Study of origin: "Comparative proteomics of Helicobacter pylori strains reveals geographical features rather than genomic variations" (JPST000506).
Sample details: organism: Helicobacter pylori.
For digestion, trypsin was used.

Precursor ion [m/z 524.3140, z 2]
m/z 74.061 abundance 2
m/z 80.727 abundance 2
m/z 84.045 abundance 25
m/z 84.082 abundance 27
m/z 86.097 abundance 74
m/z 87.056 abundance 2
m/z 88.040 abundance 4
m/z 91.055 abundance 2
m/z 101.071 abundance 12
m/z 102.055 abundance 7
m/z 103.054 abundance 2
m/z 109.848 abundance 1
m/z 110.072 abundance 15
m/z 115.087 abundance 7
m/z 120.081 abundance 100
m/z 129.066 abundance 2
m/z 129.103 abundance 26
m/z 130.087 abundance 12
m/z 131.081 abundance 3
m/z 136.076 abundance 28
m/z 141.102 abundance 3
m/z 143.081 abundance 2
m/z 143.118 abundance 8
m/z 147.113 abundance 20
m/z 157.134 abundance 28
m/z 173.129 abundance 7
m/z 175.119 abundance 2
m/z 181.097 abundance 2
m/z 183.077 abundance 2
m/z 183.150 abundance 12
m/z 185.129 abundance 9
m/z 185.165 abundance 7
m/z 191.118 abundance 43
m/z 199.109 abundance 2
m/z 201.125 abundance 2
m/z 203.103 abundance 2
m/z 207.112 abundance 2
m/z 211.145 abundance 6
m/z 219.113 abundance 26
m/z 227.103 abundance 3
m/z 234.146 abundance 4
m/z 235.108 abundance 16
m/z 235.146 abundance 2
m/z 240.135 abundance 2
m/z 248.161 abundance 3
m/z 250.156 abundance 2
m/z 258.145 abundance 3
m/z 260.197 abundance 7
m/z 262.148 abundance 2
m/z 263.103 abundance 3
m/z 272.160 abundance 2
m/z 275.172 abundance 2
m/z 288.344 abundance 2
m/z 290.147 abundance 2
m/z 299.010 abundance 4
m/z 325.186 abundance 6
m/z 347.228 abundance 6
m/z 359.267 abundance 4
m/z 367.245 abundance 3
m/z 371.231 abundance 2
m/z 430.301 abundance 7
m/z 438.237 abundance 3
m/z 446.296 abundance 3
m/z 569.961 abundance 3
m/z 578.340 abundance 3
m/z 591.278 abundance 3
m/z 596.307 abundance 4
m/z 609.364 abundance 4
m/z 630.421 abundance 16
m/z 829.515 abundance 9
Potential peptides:
  FAAQSLAVLK - 50%
  FAAQSIAVLK - 50%
Assignments (top candidate): [(147.113, "y1"), (260.197, "y2"), (359.267, "y3"), (430.301, "y4"), (630.421, "y6"), (829.515, "y8"), (219.113, "b2"), (290.147, "b3"), (129.103, "y1-H2O"), (130.087, "y1-NH3"), (371.231, "y7-NH3++"), (191.118, "a2"), (115.087, "internal AA-CO"), (143.081, "internal AA"), (157.134, "internal LA-CO"), (173.129, "internal SL-CO"), (185.129, "internal LA"), (201.125, "internal SL"), (272.160, "internal SLA"), (84.045, "Imm-Q-NH3"), (84.082, "Imm-K-NH3"), (86.097, "Imm-L/I"), (101.071, "Imm-Q"), (120.081, "Imm-F")]